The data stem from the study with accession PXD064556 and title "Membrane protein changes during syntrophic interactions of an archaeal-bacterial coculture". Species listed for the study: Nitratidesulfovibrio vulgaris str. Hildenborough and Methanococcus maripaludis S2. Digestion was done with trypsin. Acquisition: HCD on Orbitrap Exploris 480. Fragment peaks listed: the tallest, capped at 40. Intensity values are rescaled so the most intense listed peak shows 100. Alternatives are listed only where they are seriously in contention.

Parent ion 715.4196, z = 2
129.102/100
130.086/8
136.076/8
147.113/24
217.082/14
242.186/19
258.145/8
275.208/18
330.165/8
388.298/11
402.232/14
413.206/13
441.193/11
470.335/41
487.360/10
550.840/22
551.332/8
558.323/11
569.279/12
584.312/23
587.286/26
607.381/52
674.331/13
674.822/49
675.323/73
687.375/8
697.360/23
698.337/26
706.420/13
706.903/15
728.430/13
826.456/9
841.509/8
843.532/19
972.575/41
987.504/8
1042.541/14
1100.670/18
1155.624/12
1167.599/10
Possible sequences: {"TDLKENLEVLKK": "very strong"}
Mods: none
Molecular formula: C63H112N16O21
Mass error: +4.1 ppm
Share of listed intensity explained: 53%
Cleavages seen: 8 of 11
From protein: RNA 2',3'-cyclic phosphodiesterase (LigT, Q6LZL3)
Species: Methanococcus maripaludis
Observed mass: 1428.825 Da
Identified fragments: 129.102 = y1-H2O | 130.086 = y1-NH3 | 147.113 = y1 | 217.082 = b2 | 242.186 = int. LK | 258.145 = int. KE | 275.208 = y2 | 330.165 = b3 | 470.335 = y4-NH3 | 487.360 = y4 | 550.840 = y9^2 | 607.381 = y10^2 | 706.903 = precursor-NH3^2 | 843.532 = y7 | 972.575 = y8 | 1042.541 = b9 | 1100.670 = y9 | 1155.624 = b10